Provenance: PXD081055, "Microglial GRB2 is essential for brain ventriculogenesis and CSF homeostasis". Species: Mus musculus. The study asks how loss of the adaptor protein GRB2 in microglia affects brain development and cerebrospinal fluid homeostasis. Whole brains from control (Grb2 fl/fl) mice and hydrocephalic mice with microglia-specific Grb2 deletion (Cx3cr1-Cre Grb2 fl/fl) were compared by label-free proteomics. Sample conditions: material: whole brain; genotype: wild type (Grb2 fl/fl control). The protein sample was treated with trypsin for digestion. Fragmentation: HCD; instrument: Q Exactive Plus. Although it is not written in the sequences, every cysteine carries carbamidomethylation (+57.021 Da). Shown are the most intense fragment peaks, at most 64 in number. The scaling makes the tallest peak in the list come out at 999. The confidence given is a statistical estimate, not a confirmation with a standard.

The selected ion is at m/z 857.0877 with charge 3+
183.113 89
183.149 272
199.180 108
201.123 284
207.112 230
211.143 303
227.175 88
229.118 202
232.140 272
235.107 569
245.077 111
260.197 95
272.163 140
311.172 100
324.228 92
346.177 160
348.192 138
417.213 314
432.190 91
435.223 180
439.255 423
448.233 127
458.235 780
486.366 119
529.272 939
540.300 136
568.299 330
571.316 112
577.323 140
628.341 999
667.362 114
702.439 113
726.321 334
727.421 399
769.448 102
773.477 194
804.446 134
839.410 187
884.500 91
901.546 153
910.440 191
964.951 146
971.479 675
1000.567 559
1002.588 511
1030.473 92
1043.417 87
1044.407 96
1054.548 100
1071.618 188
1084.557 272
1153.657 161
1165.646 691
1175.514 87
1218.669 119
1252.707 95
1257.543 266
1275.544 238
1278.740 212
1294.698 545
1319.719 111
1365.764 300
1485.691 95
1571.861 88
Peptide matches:
1. TGLCSPEDNSLTPLLDEVVAPEGR, probability 90%
Chemical formula: C108H177N29O41S | Intensity explained: 41% | Cleavages seen: 9 of 23 | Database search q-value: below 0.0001 | Protein: Protein FAM171A2 (Fam171a2, A2A699) | Residues: 735-758 | Taxon: Mus musculus | Order not shown by the fragments: T1-L3, S5-T12, P13-L14, D16-V18, P21-E22, G23-R24
Matched peaks: y2 = 232.140, b3 = 272.163, internal PLL = 324.228, b4 = 432.190, internal PLLD = 439.255, y4 = 458.235, y5 = 529.272, internal PLLDE = 568.299, y6 = 628.341, internal PLLDEV = 667.362, y9 = 971.479, b10-H2O = 1043.417, y10 = 1084.557, b12-H2O = 1257.543, b12 = 1275.544, y12 = 1294.698, b14 = 1485.691